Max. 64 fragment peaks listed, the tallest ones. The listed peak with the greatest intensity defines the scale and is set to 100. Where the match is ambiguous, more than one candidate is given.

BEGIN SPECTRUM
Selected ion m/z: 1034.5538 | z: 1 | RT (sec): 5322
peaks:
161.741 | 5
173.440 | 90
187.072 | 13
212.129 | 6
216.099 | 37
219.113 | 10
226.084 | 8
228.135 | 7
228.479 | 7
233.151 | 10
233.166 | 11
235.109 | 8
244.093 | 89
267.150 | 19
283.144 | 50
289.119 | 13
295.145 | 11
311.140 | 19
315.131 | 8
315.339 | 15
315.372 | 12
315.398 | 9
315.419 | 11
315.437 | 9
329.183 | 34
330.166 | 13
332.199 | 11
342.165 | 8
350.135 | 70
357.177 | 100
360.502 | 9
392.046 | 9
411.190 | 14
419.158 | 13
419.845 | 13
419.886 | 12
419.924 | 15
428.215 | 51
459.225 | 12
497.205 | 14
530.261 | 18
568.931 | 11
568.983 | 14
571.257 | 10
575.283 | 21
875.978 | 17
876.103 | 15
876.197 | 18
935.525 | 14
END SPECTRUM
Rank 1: NEIAFINTL
Estimated confidence: 0.99
Mods: none
Chemical formula: C47H75N11O15
Matched intensity: 36%
Bond coverage: 5 of 8
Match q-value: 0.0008
Protein: S phase cyclin A-associated protein in the endoplasmic reticulum (SCAPER, Q9BY12)
Neutral mass: 1033.547 Da
Order taken from the database: N1-E2, I6-N7, T8-L9
Labelled peaks: 233.15 y2, 244.09 b2, 357.18 b3, 428.22 b4, 575.28 b5, 411.19 b4-NH3, 216.10 a2, 329.18 a3, 332.20 int(IAF)

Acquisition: Species: Homo sapiens. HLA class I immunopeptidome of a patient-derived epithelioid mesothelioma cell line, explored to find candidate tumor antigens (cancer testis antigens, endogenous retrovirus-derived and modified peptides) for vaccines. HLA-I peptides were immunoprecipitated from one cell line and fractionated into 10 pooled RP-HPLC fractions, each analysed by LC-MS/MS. Data were acquired on peptides that had not been treated with a protease. Spectra were acquired on Orbitrap Fusion.